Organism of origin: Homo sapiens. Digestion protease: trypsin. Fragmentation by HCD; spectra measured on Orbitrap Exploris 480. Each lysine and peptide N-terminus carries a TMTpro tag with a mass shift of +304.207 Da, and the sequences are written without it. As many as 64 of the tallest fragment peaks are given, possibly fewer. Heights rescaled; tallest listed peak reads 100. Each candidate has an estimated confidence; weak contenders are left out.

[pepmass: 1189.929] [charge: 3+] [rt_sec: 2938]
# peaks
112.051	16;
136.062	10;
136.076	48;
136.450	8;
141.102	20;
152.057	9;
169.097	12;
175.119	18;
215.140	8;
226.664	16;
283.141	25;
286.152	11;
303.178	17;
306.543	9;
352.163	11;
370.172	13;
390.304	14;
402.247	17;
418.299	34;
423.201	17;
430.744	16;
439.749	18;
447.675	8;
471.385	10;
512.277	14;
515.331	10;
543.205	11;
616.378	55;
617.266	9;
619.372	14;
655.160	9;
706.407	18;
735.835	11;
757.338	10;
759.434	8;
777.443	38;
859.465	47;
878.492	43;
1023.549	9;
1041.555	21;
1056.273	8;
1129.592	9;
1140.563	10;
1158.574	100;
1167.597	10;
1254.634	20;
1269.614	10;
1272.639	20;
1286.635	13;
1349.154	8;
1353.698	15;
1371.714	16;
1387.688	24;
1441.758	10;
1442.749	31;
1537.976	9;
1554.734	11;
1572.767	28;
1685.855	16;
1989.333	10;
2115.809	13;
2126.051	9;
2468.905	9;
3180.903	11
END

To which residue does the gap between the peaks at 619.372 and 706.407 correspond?
The observed gap, 87.035, agrees with the residue mass of serine (S), 87.032.

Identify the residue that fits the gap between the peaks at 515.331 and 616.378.
With a residue mass of 101.048, threonine (T) matches the gap of 101.047.

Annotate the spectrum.
- y1, 175.119
- y2, 303.178
- y3, 402.247
- y4, 515.331
- y5, 616.378
- y7, 859.465
- y10, 1158.574
- y11, 1286.635
- y12, 1387.688
- y14, 1572.767
- y15, 1685.855
- y20, 2126.051
- b1, 418.299
- b3, 619.372
- b4, 706.407
- b5, 777.443
- b6, 878.492
- b7, 1041.555
- b10, 1272.639
- b11, 1371.714
- b12, 1442.749
- y2-NH3, 286.152
- y10-H2O, 1140.563
- y11-NH3, 1269.614
- b5-H2O, 759.434
- b7-H2O, 1023.549
- b9-H2O, 1167.597
- b10-H2O, 1254.634
- b11-H2O, 1353.698
- a1, 390.304
- internal AP-CO, 141.102
- internal AP, 169.097
- internal TL, 215.140
- internal PAN, 283.141
- internal PANS, 370.172
- internal PSDQD, 543.205
- imm. Y, 136.076

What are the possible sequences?
1) ISNSATYSGSVAPANSALGQTQPSDQDTLVQR, very high

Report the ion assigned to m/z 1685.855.
The ion y15 accounts for m/z 1685.855: the last 15 residues (LGQTQPSDQDTLVQR), charge 1+.

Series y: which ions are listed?
y1, y2, y3, y4, y5, y7, y10, y11, y12, y14, y15 and y20.

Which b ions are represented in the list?
b1, b3, b4, b5, b6, b7, b10, b11 and b12.